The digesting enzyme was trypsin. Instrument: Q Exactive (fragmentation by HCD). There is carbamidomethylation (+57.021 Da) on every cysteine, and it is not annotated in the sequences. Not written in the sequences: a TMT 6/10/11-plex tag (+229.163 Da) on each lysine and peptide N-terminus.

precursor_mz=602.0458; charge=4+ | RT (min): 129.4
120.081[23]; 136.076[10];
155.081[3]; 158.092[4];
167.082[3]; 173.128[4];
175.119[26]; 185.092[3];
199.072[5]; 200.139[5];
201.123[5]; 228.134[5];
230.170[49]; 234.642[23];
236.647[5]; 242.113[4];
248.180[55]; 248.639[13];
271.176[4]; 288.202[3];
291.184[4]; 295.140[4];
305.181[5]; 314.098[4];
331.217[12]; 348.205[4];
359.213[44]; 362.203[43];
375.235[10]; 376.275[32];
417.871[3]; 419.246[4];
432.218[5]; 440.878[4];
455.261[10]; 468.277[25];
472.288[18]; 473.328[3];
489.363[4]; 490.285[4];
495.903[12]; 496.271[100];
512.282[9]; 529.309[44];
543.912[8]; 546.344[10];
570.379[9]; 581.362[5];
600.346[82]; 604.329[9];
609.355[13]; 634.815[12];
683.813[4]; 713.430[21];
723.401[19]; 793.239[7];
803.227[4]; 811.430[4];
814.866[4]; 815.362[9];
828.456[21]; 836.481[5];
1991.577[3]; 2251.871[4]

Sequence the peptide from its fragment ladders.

From precursor m/z 602.0458 and charge 4+, the neutral mass comes to 2404.154 Da.

y ladder as read from the C-terminus, with water plus a proton (19.018) as the base:
y1 175.119: +156.101 = R
y2 288.202: +113.083 = L/I
y3 375.235: +87.033 = S
y4 472.288: +97.053 = P
y5 529.309: +57.021 = G
y6 600.346: +71.037 = A
y7 713.430: +113.084 = L/I
y8 828.456: +115.026 = D
From: last y ion; to: whole peptide (MH+); difference: 1576.71 = a gap of unknown composition

The b series goes from the N-terminus, and its starting value is a proton (1.007):
b1 359.213: +358.206 = E with the terminal +229.16
b2 496.271: +137.058 = H
b3 609.355: +113.084 = L/I
b4 723.401: +114.046 = N
b5 836.481: +113.080 = L/I

From b 836.481, y 828.456 and the neutral mass: 741.23 = a gap of unknown composition

Putting the steps together: EHLNL{741.23}DLAGPSLR. This is not a full sequence. L is written for L/I.

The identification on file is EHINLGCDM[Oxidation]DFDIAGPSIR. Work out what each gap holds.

741.23: GC[Carbamidomethyl]DM[Oxidation]DF, 741.210 by calculation
The whole peptide comes to 2404.135 Da, against 2404.154 measured.

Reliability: very likely
Assigned peaks:
120.081,imm(F)
155.081,GP internal
158.092,y(1)-NH3
167.082,PS-H2O internal
173.128,SI-CO internal
175.119,y(1)
185.092,PS internal
201.123,SI internal
228.134,y(4)-NH3++
230.170,tag ion
236.647,y(4)++
242.113,GPS internal
248.639,b(2)++
271.176,y(2)-NH3
288.202,y(2)
305.181,b(3)++
331.217,a(1)
359.213,b(1)
362.203,b(4)++
375.235,y(3)
455.261,y(4)-NH3
468.277,a(2)
472.288,y(4)
496.271,b(2)
512.282,y(5)-NH3
529.309,y(5)
581.362,a(3)
600.346,y(6)
609.355,b(3)
713.430,y(7)
723.401,b(4)
811.430,y(8)-NH3
828.456,y(8)
836.481,b(5)